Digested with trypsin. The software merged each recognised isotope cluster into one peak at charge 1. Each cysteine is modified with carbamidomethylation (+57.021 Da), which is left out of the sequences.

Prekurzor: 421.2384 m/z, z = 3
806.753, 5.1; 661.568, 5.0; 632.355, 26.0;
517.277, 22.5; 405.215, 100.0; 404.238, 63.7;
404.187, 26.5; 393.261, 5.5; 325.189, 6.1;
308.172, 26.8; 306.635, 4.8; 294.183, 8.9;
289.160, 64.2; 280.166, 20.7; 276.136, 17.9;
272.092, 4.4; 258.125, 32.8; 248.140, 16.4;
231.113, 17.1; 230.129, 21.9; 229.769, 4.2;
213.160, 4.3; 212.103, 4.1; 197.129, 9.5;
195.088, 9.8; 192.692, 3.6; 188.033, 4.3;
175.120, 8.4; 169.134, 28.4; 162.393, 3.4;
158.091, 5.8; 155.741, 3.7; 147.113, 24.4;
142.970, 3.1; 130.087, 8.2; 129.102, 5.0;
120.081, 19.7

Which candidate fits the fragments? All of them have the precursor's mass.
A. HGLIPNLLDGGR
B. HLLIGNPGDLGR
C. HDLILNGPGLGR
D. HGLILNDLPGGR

A; HGLIPNLLDGGR. Ion matches (b and y): 7 for A, 2 for B, 1 for C and 4 for D.

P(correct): 99%
Peak identities:
  158.091 y1-NH3+
  175.120 y1+
  195.088 b2+
  289.160 y3+
  308.172 b3+
  325.189 int IPN
  404.187 y4+
  517.277 y5+
  632.355 b6+